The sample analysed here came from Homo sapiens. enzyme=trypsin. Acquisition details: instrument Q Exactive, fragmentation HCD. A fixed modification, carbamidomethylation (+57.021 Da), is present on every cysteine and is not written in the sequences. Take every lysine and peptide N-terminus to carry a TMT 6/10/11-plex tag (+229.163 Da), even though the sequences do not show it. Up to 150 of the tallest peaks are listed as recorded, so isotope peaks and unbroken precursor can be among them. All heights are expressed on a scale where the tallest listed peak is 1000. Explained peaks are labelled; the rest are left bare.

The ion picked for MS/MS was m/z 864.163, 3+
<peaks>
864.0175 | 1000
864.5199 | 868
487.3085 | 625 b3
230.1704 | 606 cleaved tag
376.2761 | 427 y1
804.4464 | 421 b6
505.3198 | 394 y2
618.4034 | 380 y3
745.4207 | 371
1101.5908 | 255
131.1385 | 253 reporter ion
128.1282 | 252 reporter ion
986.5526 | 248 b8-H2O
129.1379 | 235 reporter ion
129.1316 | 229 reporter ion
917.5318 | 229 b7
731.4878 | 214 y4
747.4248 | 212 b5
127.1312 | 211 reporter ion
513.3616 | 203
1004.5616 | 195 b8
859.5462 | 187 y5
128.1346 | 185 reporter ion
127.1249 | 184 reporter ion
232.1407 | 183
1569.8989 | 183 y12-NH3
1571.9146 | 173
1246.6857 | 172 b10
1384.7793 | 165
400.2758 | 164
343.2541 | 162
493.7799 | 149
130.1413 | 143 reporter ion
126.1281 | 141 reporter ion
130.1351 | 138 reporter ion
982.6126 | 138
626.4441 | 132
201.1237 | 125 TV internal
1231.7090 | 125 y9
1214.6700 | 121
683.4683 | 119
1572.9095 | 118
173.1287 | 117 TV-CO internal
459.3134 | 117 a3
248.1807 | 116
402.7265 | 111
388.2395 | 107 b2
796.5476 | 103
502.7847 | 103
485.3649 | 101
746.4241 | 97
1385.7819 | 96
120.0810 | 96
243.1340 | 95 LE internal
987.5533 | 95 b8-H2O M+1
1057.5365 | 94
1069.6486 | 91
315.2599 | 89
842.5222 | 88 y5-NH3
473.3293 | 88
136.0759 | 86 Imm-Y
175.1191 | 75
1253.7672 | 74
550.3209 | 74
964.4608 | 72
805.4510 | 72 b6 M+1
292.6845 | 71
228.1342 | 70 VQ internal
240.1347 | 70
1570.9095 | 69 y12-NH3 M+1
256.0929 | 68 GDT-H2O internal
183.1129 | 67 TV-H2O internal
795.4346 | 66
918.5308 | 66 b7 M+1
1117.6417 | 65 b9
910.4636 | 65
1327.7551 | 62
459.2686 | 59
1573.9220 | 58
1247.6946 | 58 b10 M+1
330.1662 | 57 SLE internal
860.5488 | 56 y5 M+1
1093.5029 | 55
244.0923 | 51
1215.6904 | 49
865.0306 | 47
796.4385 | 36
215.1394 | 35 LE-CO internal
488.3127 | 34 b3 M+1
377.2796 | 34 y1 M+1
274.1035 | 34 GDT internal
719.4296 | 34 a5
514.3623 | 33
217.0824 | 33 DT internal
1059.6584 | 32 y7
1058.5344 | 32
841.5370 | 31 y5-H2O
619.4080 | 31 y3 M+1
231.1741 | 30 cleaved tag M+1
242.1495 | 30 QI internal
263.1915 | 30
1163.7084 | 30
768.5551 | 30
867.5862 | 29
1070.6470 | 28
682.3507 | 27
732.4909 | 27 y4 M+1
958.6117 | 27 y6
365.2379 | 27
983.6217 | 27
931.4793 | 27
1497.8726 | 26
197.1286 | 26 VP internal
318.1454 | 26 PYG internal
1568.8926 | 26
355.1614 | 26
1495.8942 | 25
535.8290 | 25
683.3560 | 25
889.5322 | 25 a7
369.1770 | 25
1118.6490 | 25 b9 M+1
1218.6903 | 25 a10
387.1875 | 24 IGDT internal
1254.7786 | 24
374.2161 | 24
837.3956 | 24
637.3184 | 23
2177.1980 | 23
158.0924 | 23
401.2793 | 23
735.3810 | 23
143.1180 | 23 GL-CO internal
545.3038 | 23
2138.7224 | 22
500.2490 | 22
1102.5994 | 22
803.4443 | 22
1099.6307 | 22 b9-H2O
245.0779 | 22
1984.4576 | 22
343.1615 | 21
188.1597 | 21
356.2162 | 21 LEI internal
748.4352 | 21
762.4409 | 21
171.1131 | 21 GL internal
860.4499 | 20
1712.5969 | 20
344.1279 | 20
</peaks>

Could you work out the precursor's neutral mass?
Result 2589.467 Da; calc: (m/z − 1.00728) × 3.

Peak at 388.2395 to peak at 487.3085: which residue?
The gap is 99.0690, which matches valine (V), residue mass 99.0684.

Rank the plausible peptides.
GTVPYGLSLEIGDTVQILEK, probability 99%

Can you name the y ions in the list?
y1, y2, y3, y4, y5, y6, y7 and y9.

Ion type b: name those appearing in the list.
b2, b3, b5, b6, b7, b8, b9 and b10.